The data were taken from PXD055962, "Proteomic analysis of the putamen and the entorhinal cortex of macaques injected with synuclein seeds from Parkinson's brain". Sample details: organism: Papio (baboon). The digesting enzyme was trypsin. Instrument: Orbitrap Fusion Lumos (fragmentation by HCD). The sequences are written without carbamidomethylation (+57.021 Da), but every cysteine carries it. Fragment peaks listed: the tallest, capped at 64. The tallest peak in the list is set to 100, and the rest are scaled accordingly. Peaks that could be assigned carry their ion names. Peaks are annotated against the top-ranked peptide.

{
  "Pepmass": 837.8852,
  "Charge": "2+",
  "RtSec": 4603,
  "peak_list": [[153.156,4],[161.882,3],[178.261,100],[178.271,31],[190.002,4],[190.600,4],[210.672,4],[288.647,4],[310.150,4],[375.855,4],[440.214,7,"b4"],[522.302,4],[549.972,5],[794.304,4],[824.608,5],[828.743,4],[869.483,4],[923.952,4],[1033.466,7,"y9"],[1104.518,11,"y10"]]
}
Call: (-17.03)-QISQMADDTVAELDR
Posterior probability: 60%
Close rivals: none found
Measured neutral mass: 1673.756 Da